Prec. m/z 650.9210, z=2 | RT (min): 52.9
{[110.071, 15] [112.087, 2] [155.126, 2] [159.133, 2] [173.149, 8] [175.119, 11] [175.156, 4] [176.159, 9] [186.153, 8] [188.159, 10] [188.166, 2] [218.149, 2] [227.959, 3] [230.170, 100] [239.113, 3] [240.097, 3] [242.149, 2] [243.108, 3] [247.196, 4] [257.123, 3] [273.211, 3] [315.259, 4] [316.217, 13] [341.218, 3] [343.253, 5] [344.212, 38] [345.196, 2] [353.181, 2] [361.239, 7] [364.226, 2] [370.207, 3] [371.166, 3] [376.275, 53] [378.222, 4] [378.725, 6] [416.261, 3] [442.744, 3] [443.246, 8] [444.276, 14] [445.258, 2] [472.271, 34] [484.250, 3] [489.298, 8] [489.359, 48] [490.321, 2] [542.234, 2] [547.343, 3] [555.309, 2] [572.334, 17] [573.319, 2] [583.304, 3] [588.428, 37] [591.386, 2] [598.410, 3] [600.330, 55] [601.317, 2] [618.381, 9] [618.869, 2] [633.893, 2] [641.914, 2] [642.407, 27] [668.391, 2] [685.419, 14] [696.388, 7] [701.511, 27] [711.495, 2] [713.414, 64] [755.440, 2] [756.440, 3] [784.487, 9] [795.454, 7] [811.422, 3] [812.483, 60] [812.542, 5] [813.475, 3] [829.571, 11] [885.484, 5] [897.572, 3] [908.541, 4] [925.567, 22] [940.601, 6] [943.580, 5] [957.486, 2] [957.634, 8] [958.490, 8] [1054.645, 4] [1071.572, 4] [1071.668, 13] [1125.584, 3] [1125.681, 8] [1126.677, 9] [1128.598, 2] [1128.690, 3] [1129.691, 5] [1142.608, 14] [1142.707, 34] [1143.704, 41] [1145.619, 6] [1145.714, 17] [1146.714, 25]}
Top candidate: (tmt)-NQQLVIK(tmt)
Match confidence: 99%
Formula: C53[13C]8H107N13[15N]2O15 | Mass error: -0.4 ppm | Bonds covered: 6 of 6 | From protein: Coatomer subunit alpha (alphaCOP, O77285) | Residues: 432-438 | Protein's organism: Drosophila melanogaster | Residues whose order the peaks leave open: none
Fragment assignments: y1 = 376.275, y2 = 489.359, y3 = 588.428, y4 = 701.511, y5 = 829.571, y6 = 957.634, b1 = 344.212, b2 = 472.271, b3 = 600.330, b4 = 713.414, b5 = 812.483, b6 = 925.567, y5-NH3 = 812.542, y6-NH3 = 940.601, b3-NH3 = 583.304, b4-NH3 = 696.388, b5-NH3 = 795.454, b6-NH3 = 908.541, a1 = 316.217, a2 = 444.276, a3 = 572.334, a4 = 685.419, a5 = 784.487, a6 = 897.572, prec-H2O++ = 641.914, prec-NH3++ = 642.407, QL internal = 242.149, QQ internal = 257.123, QLV internal = 341.218, QQL internal = 370.207, whole tag = 230.170

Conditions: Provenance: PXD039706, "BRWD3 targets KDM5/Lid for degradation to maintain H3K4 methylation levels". The origin of the sample is Drosophila melanogaster. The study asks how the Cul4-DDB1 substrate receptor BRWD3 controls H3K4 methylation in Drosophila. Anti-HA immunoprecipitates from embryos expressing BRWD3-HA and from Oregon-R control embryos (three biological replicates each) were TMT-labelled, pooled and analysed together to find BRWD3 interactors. Conditions of this sample: material: embryos; time: 18-24 h after egg laying; extract: anti-HA immunoprecipitation; mixed conditions: BRWD3-HA IP and Oregon-R control IP, 3 replicates each. Proteins were digested with trypsin. Recorded with HCD fragmentation (instrument: Orbitrap Fusion).